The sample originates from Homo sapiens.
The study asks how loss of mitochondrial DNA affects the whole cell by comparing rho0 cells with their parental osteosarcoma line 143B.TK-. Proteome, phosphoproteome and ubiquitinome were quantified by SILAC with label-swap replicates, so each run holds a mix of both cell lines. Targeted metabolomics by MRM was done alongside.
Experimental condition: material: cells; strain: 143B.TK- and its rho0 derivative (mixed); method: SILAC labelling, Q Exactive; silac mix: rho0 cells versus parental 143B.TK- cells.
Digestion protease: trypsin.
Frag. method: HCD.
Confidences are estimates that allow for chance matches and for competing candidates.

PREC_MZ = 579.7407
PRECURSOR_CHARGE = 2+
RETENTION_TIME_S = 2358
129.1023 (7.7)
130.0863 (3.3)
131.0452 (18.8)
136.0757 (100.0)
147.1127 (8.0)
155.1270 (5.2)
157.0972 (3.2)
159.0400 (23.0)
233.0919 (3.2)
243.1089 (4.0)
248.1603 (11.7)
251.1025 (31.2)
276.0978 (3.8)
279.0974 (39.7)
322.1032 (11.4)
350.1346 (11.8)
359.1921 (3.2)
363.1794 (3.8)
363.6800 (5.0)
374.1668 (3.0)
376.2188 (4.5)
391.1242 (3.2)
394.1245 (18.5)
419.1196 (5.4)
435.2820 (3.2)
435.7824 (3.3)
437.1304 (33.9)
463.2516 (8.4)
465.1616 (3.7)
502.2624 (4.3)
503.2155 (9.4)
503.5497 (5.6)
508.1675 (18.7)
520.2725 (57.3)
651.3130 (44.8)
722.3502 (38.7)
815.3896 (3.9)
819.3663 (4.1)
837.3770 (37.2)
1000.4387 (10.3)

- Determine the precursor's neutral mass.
  Computed: 1157.467 Da. Method: (m/z − 1.00728) × 2.

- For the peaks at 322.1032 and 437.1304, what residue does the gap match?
  A gap of 115.0272 fits aspartate (D), residue mass 115.0269.

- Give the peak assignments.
  129.1023 [y1-H2O+]; 130.0863 [y1-NH3+]; 131.0452 [a1+]; 136.0757 [immonium Y]; 147.1127 [y1+]; 159.0400 [b1+]; 248.1603 [y2+]; 251.1025 [internal YD-CO]; 279.0974 [internal YD]; 322.1032 [b2+]; 350.1346 [internal YDA]; 359.1921 [y3-NH3+]; 374.1668 [internal GSQT]; 376.2188 [y3+]; 419.1196 [b3-H2O+]; 437.1304 [b3+]; 463.2516 [y4+]; 502.2624 [y5-H2O+]; 508.1675 [b4+]; 520.2725 [y5+]; 651.3130 [y6+]; 722.3502 [y7+]; 819.3663 [y8-H2O+]; 837.3770 [y8+]; 1000.4387 [y9+]

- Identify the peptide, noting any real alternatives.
  (+43.01)-DYDAMGSQTK (confidence 99%)

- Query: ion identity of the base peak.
  Peak at m/z 136.0757, assigned immonium Y: the immonium ion of tyrosine.